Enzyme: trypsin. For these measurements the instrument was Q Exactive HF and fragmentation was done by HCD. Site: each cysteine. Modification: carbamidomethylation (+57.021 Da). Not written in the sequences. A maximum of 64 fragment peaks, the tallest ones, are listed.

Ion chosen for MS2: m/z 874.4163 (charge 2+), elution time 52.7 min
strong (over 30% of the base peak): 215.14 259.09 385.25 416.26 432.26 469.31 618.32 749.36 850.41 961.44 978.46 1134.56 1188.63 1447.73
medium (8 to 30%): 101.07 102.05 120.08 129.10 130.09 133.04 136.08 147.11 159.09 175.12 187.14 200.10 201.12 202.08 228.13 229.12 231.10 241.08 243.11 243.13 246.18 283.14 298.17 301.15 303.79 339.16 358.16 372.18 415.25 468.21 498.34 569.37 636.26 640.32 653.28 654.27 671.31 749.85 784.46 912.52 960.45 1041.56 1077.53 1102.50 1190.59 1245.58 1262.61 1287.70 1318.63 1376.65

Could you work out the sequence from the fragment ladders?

The 2+ precursor at m/z 874.4163 corresponds to a neutral mass of 1746.818 Da.

Reading from the C-terminal end, the y series starts at water plus a proton (19.018):
y1 147.11: +128.09 = K
y2 246.18: +99.07 = V
y3 432.26: +186.08 = W
y ion 618.32: +186.06 = a gap (could be W, or A + D, or E + G, in either order)
y ion 749.36: +131.04 = M
y ion 850.41: +101.05 = T
y ion 978.46: +128.05 = Q
y ion 1077.53: +99.07 = V
y ion 1134.56: +57.03 = G
y ion 1262.61: +128.05 = Q
y ion 1376.65: +114.04 = N
Subtract the last y ion from the whole peptide (MH+): 371.18 = residues not identified by this step

Here is the b series, read from the N-terminus and starting from a proton (1.007):
b2 259.09: +258.08 = tentatively E + E
b3 372.18: +113.09 = L/I

The steps fix [258.08 Da]LNQGVQTM[186.06 Da]WVK, where a mass stands for residues that they leave open. L = Leu or Ile.

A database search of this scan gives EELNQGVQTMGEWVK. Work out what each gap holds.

EE weighs 258.085, for the gap of 258.08.
GE weighs 186.064, for the gap of 186.06.
Whole peptide: calculated 1746.825 Da, measured 1746.818.

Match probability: 99%
Peak identities:
- imm(Q), 101.07
- a1, 102.05
- y1-H2O, 129.10
- y1-NH3, 130.09
- y1, 147.11
- imm(W), 159.09
- int. EL-CO, 215.14
- int. LN, 228.13
- a2, 231.10
- b2-H2O, 241.08
- int. NQ, 243.11
- int. EL, 243.13
- y2, 246.18
- b2, 259.09
- b3, 372.18
- y3, 432.26
- b4-H2O, 468.21
- y5, 618.32
- b6-H2O, 653.28
- b6-NH3, 654.27
- y6, 749.36
- y7, 850.41
- y8-H2O, 960.45
- y8-NH3, 961.44
- y8, 978.46
- y9, 1077.53
- y10, 1134.56
- y11-NH3, 1245.58
- y11, 1262.61
- y12, 1376.65